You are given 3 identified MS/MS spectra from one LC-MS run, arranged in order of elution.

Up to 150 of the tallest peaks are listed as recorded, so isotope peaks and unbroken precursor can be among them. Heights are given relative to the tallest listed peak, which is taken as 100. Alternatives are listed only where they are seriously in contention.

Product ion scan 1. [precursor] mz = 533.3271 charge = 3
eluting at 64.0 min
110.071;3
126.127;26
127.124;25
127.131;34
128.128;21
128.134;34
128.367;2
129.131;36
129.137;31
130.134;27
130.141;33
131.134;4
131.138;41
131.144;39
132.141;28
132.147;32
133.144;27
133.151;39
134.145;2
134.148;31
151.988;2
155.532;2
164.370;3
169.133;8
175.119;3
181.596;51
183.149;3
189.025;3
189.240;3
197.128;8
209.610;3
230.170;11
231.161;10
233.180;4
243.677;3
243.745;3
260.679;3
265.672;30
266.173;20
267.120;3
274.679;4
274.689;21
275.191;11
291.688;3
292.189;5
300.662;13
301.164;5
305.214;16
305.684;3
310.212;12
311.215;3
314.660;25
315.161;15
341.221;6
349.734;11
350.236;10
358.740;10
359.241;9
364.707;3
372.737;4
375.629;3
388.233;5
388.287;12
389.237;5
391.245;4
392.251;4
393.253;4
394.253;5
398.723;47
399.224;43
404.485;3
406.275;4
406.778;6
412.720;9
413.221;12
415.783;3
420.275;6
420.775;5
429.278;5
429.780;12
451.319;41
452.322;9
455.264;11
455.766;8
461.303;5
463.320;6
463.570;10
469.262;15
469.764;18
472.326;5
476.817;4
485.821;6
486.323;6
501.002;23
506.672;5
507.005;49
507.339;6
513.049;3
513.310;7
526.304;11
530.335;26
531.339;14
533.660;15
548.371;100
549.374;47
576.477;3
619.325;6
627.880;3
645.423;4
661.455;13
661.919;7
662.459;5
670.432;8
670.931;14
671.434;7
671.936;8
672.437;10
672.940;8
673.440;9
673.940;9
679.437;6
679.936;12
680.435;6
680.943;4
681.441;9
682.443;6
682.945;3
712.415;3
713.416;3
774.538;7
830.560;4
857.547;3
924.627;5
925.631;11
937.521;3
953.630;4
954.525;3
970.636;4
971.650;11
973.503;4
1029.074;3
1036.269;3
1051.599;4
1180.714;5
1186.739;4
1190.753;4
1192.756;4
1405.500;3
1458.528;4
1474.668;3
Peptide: [TMTpro]-RS[Phospho]PVLLPK[TMTpro] - 0.99
Mods: a TMTpro tag on the N-terminus, phosphorylation on S2 and a TMTpro tag on K8
Error: -1.2 ppm
Intensity explained: 55%
From protein: Protein bicaudal D homolog 2 (Bicd2, Q921C5)
Ions assigned:
  451.319 y1
  548.371 y2
  274.689 y2^2+
  661.455 y3
  774.538 y4
  231.161 b1^2+
  314.660 b2^2+
  412.720 b4^2+
  937.521 b5
  469.262 b5^2+
  953.630 y6-17
  530.335 b2-98
  265.672 b2-98^2+
  420.275 b5-98^2+
  476.817 b6-98^2+
  310.212 internal PVL
  305.214 tag ion
  126.127 reporter
  127.124 reporter
  127.131 reporter
  128.128 reporter
  128.134 reporter
  129.131 reporter
  129.137 reporter
  130.134 reporter
  130.141 reporter
  131.134 reporter
  131.138 reporter
  131.144 reporter
  132.141 reporter
  132.147 reporter
  133.144 reporter
  133.151 reporter
  134.145 reporter
  134.148 reporter
  266.173 b2-98^2+ isotope
  275.191 y2^2+ isotope
  311.215 internal PVL isotope
  315.161 b2^2+ isotope
  420.775 b5-98^2+ isotope
  452.322 y1 isotope
  531.339 b2-98 isotope
  549.374 y2 isotope
  662.459 y3 isotope

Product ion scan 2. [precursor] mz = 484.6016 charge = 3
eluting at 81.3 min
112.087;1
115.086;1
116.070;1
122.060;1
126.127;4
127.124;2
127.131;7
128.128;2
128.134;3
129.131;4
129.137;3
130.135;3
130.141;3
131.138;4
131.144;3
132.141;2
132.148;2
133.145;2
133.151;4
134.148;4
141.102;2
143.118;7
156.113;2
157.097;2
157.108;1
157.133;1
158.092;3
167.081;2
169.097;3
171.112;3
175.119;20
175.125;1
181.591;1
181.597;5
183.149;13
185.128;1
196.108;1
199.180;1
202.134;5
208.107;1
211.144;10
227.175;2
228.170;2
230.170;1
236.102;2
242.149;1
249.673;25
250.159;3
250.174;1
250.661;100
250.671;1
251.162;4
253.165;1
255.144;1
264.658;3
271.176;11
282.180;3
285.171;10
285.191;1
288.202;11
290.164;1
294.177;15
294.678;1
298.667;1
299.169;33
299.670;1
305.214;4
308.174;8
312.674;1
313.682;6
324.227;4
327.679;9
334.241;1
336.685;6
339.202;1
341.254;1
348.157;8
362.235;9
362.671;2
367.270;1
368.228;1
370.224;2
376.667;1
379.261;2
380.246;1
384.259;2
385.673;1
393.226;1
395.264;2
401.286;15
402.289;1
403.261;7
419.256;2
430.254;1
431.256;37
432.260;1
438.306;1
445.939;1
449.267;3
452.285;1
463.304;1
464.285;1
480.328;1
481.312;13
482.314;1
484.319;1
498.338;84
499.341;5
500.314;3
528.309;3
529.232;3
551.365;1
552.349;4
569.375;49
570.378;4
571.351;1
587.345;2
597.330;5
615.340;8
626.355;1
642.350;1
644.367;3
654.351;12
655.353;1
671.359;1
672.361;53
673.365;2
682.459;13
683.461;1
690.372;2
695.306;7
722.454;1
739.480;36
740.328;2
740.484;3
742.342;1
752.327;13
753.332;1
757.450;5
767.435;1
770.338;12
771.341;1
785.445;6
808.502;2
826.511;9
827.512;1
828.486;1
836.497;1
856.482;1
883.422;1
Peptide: [TMTpro]-GS[Phospho]PSGLAPILR - 0.99
Mods: a TMTpro tag on the N-terminus and phosphorylation on S2
Error: -2.8 ppm
Intensity explained: 65%
From protein: Anion exchange protein 3 (Slc4a3, P16283)
Ions assigned:
  175.119 y1
  288.202 y2
  401.286 y3
  498.338 y4
  249.673 y4^2+
  569.375 y5
  285.191 y5^2+
  682.459 y6
  739.480 y7
  826.511 y8
  362.235 b1
  529.232 b2
  770.338 b5
  883.422 b6
  157.108 y1-18
  158.092 y1-17
  271.176 y2-17
  384.259 y3-17
  480.328 y4-18
  481.312 y4-17
  552.349 y5-17
  722.454 y7-17
  808.502 y8-18
  431.256 b2-98
  528.309 b3-98
  615.340 b4-98
  695.306 b4-18
  672.361 b5-98
  752.327 b5-18
  785.445 b6-98
  856.482 b7-98
  334.241 a1
  742.342 a5
  141.102 internal AP-28
  143.118 internal GL-28
  157.133 internal LA-28
  169.097 internal AP
  171.112 internal GL
  183.149 internal PI-28
  185.128 internal LA
  199.180 internal IL-28
  211.144 internal PI
  227.175 internal IL
  242.149 internal GLA
  282.180 internal LAP
  324.227 internal PIL
  339.202 internal GLAP
  395.264 internal LAPI
  112.087 imm R-17
  305.214 tag ion
  126.127 reporter
  127.124 reporter
  127.131 reporter
  128.128 reporter
  128.134 reporter
  129.131 reporter
  129.137 reporter
  130.135 reporter
  130.141 reporter
  131.138 reporter
  131.144 reporter
  132.141 reporter
  132.148 reporter
  133.145 reporter
  133.151 reporter
  134.148 reporter
  250.174 y4^2+ isotope
  402.289 y3 isotope
  432.260 b2-98 isotope
  482.314 y4-17 isotope
  499.341 y4 isotope
  570.378 y5 isotope
  673.365 b5-98 isotope
  683.461 y6 isotope
  740.484 y7 isotope
  753.332 b5-18 isotope
  771.341 b5 isotope
  827.512 y8 isotope

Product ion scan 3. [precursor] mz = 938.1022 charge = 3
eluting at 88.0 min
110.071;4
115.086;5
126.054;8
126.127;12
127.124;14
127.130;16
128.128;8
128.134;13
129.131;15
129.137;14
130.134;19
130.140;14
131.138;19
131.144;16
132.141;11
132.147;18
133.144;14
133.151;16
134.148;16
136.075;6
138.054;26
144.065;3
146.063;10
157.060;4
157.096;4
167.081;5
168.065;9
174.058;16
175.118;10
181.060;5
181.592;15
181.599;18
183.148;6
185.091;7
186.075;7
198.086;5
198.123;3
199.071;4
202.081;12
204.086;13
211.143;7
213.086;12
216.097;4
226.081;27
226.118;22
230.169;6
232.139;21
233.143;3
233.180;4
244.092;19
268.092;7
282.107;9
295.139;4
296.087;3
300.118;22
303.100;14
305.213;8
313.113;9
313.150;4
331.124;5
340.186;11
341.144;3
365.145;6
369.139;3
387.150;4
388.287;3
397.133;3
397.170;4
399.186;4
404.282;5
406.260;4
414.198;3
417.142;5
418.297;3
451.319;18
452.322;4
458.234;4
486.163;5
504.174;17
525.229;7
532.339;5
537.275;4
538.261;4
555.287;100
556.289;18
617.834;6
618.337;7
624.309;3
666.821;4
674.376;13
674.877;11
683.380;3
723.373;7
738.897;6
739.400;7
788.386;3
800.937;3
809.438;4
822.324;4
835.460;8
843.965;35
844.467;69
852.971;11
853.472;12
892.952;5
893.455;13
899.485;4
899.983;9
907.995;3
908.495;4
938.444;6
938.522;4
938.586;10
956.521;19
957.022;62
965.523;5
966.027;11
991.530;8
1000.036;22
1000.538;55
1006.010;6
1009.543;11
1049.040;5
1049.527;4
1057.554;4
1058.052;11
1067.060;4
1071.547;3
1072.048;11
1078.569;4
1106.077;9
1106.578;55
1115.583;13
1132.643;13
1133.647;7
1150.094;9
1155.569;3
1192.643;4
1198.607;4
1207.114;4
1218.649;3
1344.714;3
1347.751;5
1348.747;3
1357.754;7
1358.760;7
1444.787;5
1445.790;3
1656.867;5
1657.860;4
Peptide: [Acetyl]-MENSPDSPQPLELGVAAGRVS[Phospho]PPEGR - 0.99
Mods: acetylation on the N-terminus and phosphorylation on S21
Error: -1.8 ppm
Intensity explained: 49%
From protein: Ubiquitin carboxyl-terminal hydrolase MINDY-2 (Mindy2, Q6PDI6)
Ions assigned:
  175.118 y1
  232.139 y2
  458.234 y4
  555.287 y5
  666.821 y13^2+
  892.952 y17^2+
  174.058 b1
  303.100 b2
  417.142 b3
  504.174 b4
  537.275 y5-18
  538.261 y5-17
  624.309 y6-98
  1078.569 y11-98
  617.834 y13-98^2+
  1347.751 y14-98
  674.376 y14-98^2+
  738.897 y15-98^2+
  843.965 y17-98^2+
  907.995 y18-98^2+
  956.521 y19-98^2+
  1000.036 y20-98^2+
  1057.554 y21-98^2+
  1106.077 y22-98^2+
  486.163 b4-18
  146.063 a1
  282.107 internal SPD-18
  295.139 internal SPQ-18
  300.118 internal SPD
  313.113 internal ENS-18
  313.150 internal SPQ
  331.124 internal ENS
  340.186 internal PLE
  387.150 internal SPDS
  397.170 internal PDSP
  525.229 internal PDSPQ
  126.127 reporter
  127.124 reporter
  127.130 reporter
  128.128 reporter
  128.134 reporter
  129.131 reporter
  129.137 reporter
  130.134 reporter
  130.140 reporter
  131.138 reporter
  131.144 reporter
  132.141 reporter
  132.147 reporter
  133.144 reporter
  133.151 reporter
  134.148 reporter
  233.143 y2 isotope
  556.289 y5 isotope
  618.337 y13-98^2+ isotope
  674.877 y14-98^2+ isotope
  739.400 y15-98^2+ isotope
  844.467 y17-98^2+ isotope
  908.495 y18-98^2+ isotope
  1348.747 y14-98 isotope

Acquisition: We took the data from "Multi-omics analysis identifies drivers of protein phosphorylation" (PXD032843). Sampled organism(s): Mus musculus. The sample: strain: Collaborative Cross strains (mixed in multiplex); material: heart; treatment: fasted 6 hours; extract: Fe-NTA phosphopeptide enrichment; multiplexed samples: male and female mice of 58 Collaborative Cross strains plus pooled reference. The protease used was trypsin. The spectra were recorded with HCD fragmentation.